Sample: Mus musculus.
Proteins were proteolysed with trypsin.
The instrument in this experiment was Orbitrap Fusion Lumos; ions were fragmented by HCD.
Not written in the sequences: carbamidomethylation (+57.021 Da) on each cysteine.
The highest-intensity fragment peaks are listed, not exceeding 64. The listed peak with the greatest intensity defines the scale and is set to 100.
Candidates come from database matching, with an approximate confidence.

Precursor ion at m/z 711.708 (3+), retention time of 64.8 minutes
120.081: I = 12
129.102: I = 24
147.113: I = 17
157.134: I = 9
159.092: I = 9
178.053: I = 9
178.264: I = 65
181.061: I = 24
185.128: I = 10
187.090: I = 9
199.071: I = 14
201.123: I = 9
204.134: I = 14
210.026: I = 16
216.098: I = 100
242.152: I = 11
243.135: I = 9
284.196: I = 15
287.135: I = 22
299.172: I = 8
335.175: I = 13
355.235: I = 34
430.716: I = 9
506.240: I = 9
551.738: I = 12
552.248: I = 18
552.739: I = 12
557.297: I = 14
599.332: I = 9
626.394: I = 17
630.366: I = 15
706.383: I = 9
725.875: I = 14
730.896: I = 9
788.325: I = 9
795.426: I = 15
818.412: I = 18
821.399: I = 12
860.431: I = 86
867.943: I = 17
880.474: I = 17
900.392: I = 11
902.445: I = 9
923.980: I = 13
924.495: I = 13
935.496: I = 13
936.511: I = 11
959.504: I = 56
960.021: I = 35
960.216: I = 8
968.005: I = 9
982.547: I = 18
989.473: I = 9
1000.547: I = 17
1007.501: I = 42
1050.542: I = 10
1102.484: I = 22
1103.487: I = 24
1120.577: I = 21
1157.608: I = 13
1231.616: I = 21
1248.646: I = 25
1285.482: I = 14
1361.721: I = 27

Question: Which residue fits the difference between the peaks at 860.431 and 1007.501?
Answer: Gap: 147.070 | Match: phenylalanine (F) | Residue mass: 147.068

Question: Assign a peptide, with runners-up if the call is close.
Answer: SQASGIEVIQLFPEKGNMGK
Posterior probability: 99%

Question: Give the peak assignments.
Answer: 216.098 [b2], 860.431 [y8], 959.504 [y18++], 1007.501 [y9], 355.235 [internal IQL], 1361.721 [y12], 1248.646 [y11], 129.102 [y1-H2O], 287.135 [b3], 1231.616 [y11-NH3], 1120.577 [y10], 880.474 [y16++], 147.113 [y1], 795.426 [y14++], 204.134 [y2], 199.071 [b2-NH3], 923.980 [y17++], 335.175 [y3], 120.081 [immonium F], 242.152 [internal IQ], 730.896 [y13++], 430.716 [y8++], 506.240 [y5], 243.135 [internal IE], 989.473 [y9-H2O]

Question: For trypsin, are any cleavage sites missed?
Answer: 1 left uncut: after K15.

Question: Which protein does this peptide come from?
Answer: Apoptosis-inducing factor 1, mitochondrial (Aifm1, Q9Z0X1), residues 322 to 341.